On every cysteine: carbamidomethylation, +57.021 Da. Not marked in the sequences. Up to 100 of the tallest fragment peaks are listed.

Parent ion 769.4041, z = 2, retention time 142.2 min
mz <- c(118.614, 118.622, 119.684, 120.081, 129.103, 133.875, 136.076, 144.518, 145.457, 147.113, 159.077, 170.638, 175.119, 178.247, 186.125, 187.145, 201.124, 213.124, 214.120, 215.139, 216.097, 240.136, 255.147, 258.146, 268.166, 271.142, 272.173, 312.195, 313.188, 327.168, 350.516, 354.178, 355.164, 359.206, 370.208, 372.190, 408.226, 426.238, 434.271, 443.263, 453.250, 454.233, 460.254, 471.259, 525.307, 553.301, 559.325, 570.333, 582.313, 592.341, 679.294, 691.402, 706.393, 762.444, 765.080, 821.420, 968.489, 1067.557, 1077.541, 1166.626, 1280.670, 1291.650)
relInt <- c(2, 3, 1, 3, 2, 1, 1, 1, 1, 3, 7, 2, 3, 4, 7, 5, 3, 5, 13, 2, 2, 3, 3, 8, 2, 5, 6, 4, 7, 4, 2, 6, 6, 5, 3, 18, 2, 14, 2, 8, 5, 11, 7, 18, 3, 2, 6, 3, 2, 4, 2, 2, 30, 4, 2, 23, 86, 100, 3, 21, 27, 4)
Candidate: TGVNVVFDFVTSPR [firm]
Modified residues: none; Formula: C70H108N18O21; Calculated mass: 1536.7936 Da; Precursor error: +0.0 ppm; Cleavages seen: 12 of 13; Taxon: Caenorhabditis elegans; Observed mass: 1536.794 Da
Ion assignments: [(175.119, "y1+ +R"), (272.173, "y2+ +P"), (359.206, "y3+ +S"), (460.254, "y4+ +T"), (559.325, "y5+ +V"), (706.393, "y6+ +F"), (821.420, "y7+ +D"), (968.489, "y8+ +F"), (1067.557, "y9+ +V"), (1166.626, "y10+ +V"), (1280.670, "y11+ +N"), (159.077, "b2+ +TG"), (258.146, "b3+ +V"), (372.190, "b4+ +N"), (471.259, "b5+ +V"), (570.333, "b6+ +V"), (255.147, "y2-NH3+"), (240.136, "b3-H2O+"), (354.178, "b4-H2O+"), (355.164, "b4-NH3+"), (453.250, "b5-H2O+"), (454.233, "b5-NH3+"), (553.301, "b6-NH3+"), (443.263, "a5+"), (186.125, "VN-CO internal"), (201.124, "VT internal"), (214.120, "VN internal"), (271.142, "GVN internal"), (313.188, "VNV internal"), (370.208, "GVNV internal"), (120.081, "immonium F")]

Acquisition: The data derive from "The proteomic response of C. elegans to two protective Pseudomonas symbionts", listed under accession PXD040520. The sample was prepared from Caenorhabditis elegans. Sample details: material: whole body; genotype: wild type; treatment: Pseudomonas lurida MYb11; time: 12 h post L4 (young adult); medium: peptone-free medium plates. Enzyme used for proteolysis: trypsin. The measurements used Orbitrap Fusion Lumos as the mass spectrometer and HCD for fragmentation.